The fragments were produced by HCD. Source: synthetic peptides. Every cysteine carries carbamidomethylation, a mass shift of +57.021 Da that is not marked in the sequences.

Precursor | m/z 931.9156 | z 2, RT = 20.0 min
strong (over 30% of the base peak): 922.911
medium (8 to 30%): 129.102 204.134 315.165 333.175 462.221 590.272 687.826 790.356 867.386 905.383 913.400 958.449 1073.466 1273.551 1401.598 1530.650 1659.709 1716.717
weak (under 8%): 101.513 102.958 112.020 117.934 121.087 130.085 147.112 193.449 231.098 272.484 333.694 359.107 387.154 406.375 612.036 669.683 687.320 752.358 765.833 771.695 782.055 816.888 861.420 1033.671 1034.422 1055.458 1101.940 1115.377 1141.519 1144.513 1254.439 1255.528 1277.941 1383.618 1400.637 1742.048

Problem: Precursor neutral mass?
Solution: That works out to 1861.817 Da: (m/z − 1.00728) × 2.

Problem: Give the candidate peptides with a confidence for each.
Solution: ETEELRAEDAEQEEGK
Conf.: 99%

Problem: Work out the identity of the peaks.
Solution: 147.11 [y1] | 204.13 [y2] | 333.18 [y3] | 462.22 [y4] | 590.27 [y5] | 790.36 [y7] | 905.38 [y8] | 1034.42 [y9] | 687.83 [y12^2] | 752.36 [y13^2] | 867.39 [y15^2] | 231.10 [b2] | 958.45 [b8] | 1073.47 [b9] | 1144.51 [b10] | 1273.55 [b11] | 1401.60 [b12] | 1530.65 [b13] | 765.83 [b13^2] | 1659.71 [b14] | 1716.72 [b15] | 129.10 [y1-H2O] | 130.09 [y1-NH3] | 315.17 [y3-H2O] | 1055.46 [b9-H2O] | 1255.53 [b11-H2O] | 1383.62 [b12-H2O] | 922.91 [prec-H2O^2]

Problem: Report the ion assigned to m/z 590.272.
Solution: Peak at m/z 590.272, assigned y5: the last 5 residues (QEEGK), charge 1+.

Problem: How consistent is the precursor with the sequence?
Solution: Computed m/z 931.9161, giving -0.6 ppm error.